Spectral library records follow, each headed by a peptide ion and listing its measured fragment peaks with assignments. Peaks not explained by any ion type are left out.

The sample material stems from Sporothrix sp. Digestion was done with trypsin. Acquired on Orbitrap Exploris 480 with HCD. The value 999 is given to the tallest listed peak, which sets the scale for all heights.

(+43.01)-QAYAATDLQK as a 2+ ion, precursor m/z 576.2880
-----
136.076 (999) = Imm-Y
172.072 (950) = b1+
129.102 (882) = y1-H2O+
243.109 (638) = b2+
746.405 (578) = y7+
675.369 (422) = y6+
144.077 (371) = a1+
147.113 (343) = y1+
909.465 (270) = y8+
980.503 (256) = y9+
226.117 (247) = AAT-H2O internal
244.128 (239) = AAT internal
226.084 (205) = b2-NH3+
130.087 (201) = y1-NH3+
604.333 (185) = y5+
275.173 (172) = y2+
258.144 (167) = y2-NH3+
388.259 (154) = y3+
-----
Conf.: strong, 90%

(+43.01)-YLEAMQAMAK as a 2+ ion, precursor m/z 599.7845
-----
136.076 (999) = Imm-Y
179.081 (893) = a1+
207.076 (703) = b1+
879.404 (415) = y8+
750.364 (388) = y7+
129.102 (255) = y1-H2O+
679.329 (233) = y6+
147.113 (208) = y1+
320.161 (204) = b2+
420.229 (200) = y4+
331.143 (191) = AMQ internal
243.134 (166) = LE internal
349.193 (150) = y3+
218.150 (147) = y2+
992.492 (130) = y9+
130.086 (121) = y1-NH3+
449.202 (113) = b3+
215.140 (111) = LE-CO internal
402.180 (111) = AMQA internal
548.287 (105) = y5+
201.123 (79) = y2-NH3+
260.106 (73) = MQ internal
861.392 (64) = y8-H2O+
314.171 (51) = LEA internal
-----
Conf.: strong, 85%